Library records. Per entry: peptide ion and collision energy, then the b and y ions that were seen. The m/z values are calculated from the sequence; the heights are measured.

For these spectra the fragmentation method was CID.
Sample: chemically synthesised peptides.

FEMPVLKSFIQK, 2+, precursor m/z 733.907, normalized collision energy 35
275.17 ... 2.5 "y2" / 277.12 ... 15.8 "b2" / 375.73 ... 0.2 "y6(2+)" / 388.26 ... 1.4 "y3" / 408.16 ... 3.7 "b3"
423.23 ... 0.1 "b7(2+)" / 432.27 ... 0.7 "y7(2+)" / 466.75 ... 0.6 "b8(2+)" / 481.81 ... 2.0 "y8(2+)" / 505.21 ... 1.3 "b4"
530.33 ... 53.8 "y9(2+)" / 535.32 ... 2.9 "y4" / 540.28 ... 0.9 "b9(2+)" / 595.85 ... 100.0 "y10(2+)" / 604.28 ... 5.3 "b5"
622.36 ... 13.6 "y5" / 660.37 ... 6.3 "y11(2+)" / 660.85 ... 6.3 "b11(2+)" / 717.36 ... 9.8 "b6" / 750.45 ... 13.3 "y6"
845.46 ... 2.5 "b7" / 863.53 ... 15.7 "y7" / 932.49 ... 1.8 "b8" / 962.60 ... 4.7 "y8" / 1059.66 ... 49.9 "y9"
1079.56 ... 2.5 "b9" / 1190.70 ... 7.0 "y10" / 1192.64 ... 7.4 "b10" / 1320.70 ... 5.8 "b11"

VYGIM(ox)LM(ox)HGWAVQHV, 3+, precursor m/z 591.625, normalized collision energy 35
192.11 ... 0.1 "y3(2+)" / 255.15 ... 1.0 "y2" / 263.14 ... 5.5 "b2" / 277.16 ... 0.2 "y5(2+)" / 320.16 ... 1.5 "b3"
370.20 ... 0.2 "y6(2+)" / 383.20 ... 1.1 "y3" / 433.24 ... 1.1 "b4" / 467.24 ... 1.8 "y8(2+)" / 482.27 ... 2.1 "y4"
489.23 ... 1.2 "b8(2+)" / 517.74 ... 0.9 "b9(2+)" / 540.76 ... 2.1 "y9(2+)" / 553.31 ... 3.2 "y5" / 580.28 ... 1.6 "b5"
597.30 ... 0.7 "y10(2+)" / 610.78 ... 1.2 "b10(2+)" / 646.30 ... 1.3 "b11(2+)" / 670.82 ... 12.1 "y11(2+)" / 693.36 ... 0.7 "b6"
695.84 ... 0.6 "b12(2+)" / 727.36 ... 4.0 "y12(2+)" / 739.39 ... 0.8 "y6" / 755.87 ... 100.0 "y13(2+)" / 759.87 ... 0.6 "b13(2+)"
796.41 ... 0.9 "y7" / 828.39 ... 1.7 "b14(2+)" / 837.40 ... 6.1 "y14(2+)" / 840.40 ... 0.7 "b7" / 933.47 ... 0.4 "y8"
977.46 ... 0.4 "b8" / 1034.48 ... 0.1 "b9" / 1080.50 ... 0.1 "y9" / 1193.59 ... 0.1 "y10" / 1220.56 ... 0.1 "b10"
1291.60 ... 0.1 "b11" / 1390.66 ... 0.1 "b12"

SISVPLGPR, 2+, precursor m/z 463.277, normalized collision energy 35
175.12 ... 2.9 "y1" / 201.12 ... 25.7 "b2" / 221.64 ... 0.2 "y4(2+)" / 270.17 ... 10.0 "y5(2+)" / 272.17 ... 1.7 "y2"
288.16 ... 6.6 "b3" / 319.70 ... 0.7 "y6(2+)" / 329.19 ... 5.5 "y3" / 363.22 ... 2.6 "y7(2+)" / 387.22 ... 16.4 "b4"
442.28 ... 2.8 "y4" / 484.28 ... 0.3 "b5" / 539.33 ... 97.6 "y5" / 597.36 ... 4.0 "b6" / 638.40 ... 8.1 "y6"
654.38 ... 1.5 "b7" / 725.43 ... 100.0 "y7" / 751.43 ... 1.2 "b8" / 838.51 ... 0.2 "y8"

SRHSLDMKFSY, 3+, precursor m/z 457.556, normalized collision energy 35
182.08 ... 49.3 "y1" / 191.10 ... 37.4 "b3(2+)" / 234.62 ... 33.5 "b4(2+)" / 244.14 ... 11.2 "b2" / 269.11 ... 20.2 "y2"
291.16 ... 42.3 "b5(2+)" / 338.16 ... 4.7 "y5(2+)" / 348.67 ... 100.0 "b6(2+)" / 381.20 ... 39.1 "b3" / 395.68 ... 2.6 "y6(2+)"
414.20 ... 9.8 "b7(2+)" / 416.18 ... 7.3 "y3" / 468.23 ... 38.2 "b4" / 478.24 ... 14.2 "b8(2+)" / 495.73 ... 5.4 "y8(2+)"
544.28 ... 21.5 "y4" / 551.78 ... 22.8 "b9(2+)" / 564.26 ... 5.4 "y9(2+)" / 581.32 ... 15.6 "b5" / 595.29 ... 56.0 "b10(2+)"
642.31 ... 1.0 "y10(2+)" / 675.32 ... 40.0 "y5" / 696.34 ... 12.1 "b6" / 790.34 ... 86.4 "y6" / 827.38 ... 8.0 "b7"
903.43 ... 5.1 "y7" / 955.48 ... 1.2 "b8" / 990.46 ... 1.6 "y8" / 1127.52 ... 0.1 "y9"

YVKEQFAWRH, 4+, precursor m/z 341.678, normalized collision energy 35
156.08 ... 7.0 "y1" / 190.44 ... 0.4 "y4(3+)" / 196.12 ... 0.1 "b3(2+)" / 249.63 ... 1.7 "y3(2+)" / 260.64 ... 0.9 "b4(2+)"
263.14 ... 5.0 "b2" / 282.15 ... 0.3 "y6(3+)" / 285.15 ... 5.5 "y4(2+)" / 312.18 ... 1.8 "y2" / 325.16 ... 2.5 "y7(3+)"
358.68 ... 6.8 "y5(2+)" / 367.86 ... 64.9 "y8(3+)" / 391.23 ... 0.1 "b3" / 398.21 ... 2.2 "b6(2+)" / 400.88 ... 100.0 "y9(3+)"
403.55 ... 8.9 "b9(3+)" / 422.71 ... 0.8 "y6(2+)" / 487.24 ... 8.1 "y7(2+)" / 498.26 ... 7.7 "y3" / 520.28 ... 0.7 "b4"
526.76 ... 0.1 "b8(2+)" / 551.28 ... 4.3 "y8(2+)" / 569.29 ... 1.8 "y4" / 600.82 ... 0.1 "y9(2+)" / 648.34 ... 0.2 "b5"
716.36 ... 0.2 "y5" / 795.40 ... 0.1 "b6"

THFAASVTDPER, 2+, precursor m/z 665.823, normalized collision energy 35
239.11 ... 29.9 "b2" / 304.16 ... 0.6 "y2" / 308.15 ... 0.2 "b6(2+)" / 386.18 ... 30.0 "b3" / 401.21 ... 63.3 "y3"
402.20 ... 7.6 "y7(2+)" / 408.21 ... 0.2 "b8(2+)" / 457.22 ... 18.2 "b4" / 473.24 ... 0.8 "y9(2+)" / 514.25 ... 1.5 "b10(2+)"
516.24 ... 15.1 "y4" / 528.26 ... 27.9 "b5" / 615.29 ... 24.4 "b6" / 615.30 ... 24.4 "y11(2+)" / 617.29 ... 42.9 "y5"
714.36 ... 19.7 "b7" / 716.36 ... 20.8 "y6" / 803.39 ... 48.6 "y7" / 815.40 ... 11.2 "b8" / 874.43 ... 38.1 "y8"
930.43 ... 51.3 "b9" / 945.46 ... 51.1 "y9" / 1027.48 ... 0.8 "b10" / 1092.53 ... 100.0 "y10" / 1156.53 ... 6.2 "b11"

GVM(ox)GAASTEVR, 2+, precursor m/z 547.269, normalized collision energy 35
157.10 ... 0.3 "b2" / 175.12 ... 2.4 "y1" / 274.19 ... 5.5 "y2" / 304.13 ... 7.7 "b3" / 361.15 ... 2.8 "b4"
403.23 ... 5.5 "y3" / 432.19 ... 18.4 "b5" / 469.22 ... 100.0 "y9(2+)" / 503.23 ... 21.8 "b6" / 504.28 ... 15.1 "y4"
518.76 ... 1.3 "y10(2+)" / 590.26 ... 4.3 "b7" / 591.31 ... 29.9 "y5" / 662.35 ... 40.1 "y6" / 691.31 ... 1.4 "b8"
733.38 ... 8.1 "y7" / 790.41 ... 31.4 "y8" / 820.35 ... 2.9 "b9" / 919.42 ... 3.8 "b10" / 937.44 ... 4.3 "y9"